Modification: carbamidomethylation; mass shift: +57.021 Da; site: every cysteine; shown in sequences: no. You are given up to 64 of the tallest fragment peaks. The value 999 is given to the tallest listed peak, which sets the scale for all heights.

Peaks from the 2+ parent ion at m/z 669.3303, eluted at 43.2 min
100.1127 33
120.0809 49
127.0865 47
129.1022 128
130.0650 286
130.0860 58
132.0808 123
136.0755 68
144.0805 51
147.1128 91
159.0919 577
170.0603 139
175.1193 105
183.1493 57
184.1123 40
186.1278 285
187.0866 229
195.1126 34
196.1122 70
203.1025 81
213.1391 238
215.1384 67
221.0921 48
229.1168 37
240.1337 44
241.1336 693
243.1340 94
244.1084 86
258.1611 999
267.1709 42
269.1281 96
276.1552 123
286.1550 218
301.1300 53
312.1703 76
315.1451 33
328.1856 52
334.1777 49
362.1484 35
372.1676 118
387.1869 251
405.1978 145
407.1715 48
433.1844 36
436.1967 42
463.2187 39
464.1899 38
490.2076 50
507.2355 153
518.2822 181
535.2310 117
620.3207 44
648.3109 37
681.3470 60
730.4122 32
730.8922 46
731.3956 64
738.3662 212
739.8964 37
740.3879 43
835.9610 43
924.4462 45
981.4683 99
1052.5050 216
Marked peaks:
ion	m/z
y1-H2O	129.1022
y1-NH3	130.0860
imm Y	136.0755
y1	147.1128
imm W	159.0919
int(IE-CO)	215.1384
int(GY)	221.0921
int(IE)	243.1340
int(GW)	244.1084
a2	258.1611
y2	276.1552
b2	286.1550
int(GWG)	301.1300
int(AGW)	315.1451
int(GYI)	334.1777
int(AGWG)	372.1676
y3-H2O	387.1869
y3	405.1978
int(WGY)	407.1715
int(GYIE)	463.2187
int(GWGY)	464.1899
y4	518.2822
y5	681.3470
y6	738.3662
y7	924.4462
y8	981.4683
y9	1052.5050
Interpretation: WVAGWGYIEEK (firm)
Formula: C65H88N14O17; Theoretical neutral mass: 1336.6452 Da; Matched intensity: 53%; Bonds covered: 9 of 10; Source protein: Acrosin (ACR, P10323); Protein positions: 178-188; Species: Homo sapiens

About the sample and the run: The biological source of the sample is Homo sapiens. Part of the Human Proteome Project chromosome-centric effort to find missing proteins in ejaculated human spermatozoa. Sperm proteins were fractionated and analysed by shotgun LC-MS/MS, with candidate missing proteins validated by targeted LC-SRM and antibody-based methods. Recorded for this sample: material: ejaculated spermatozoa. The fragmentation method was HCD.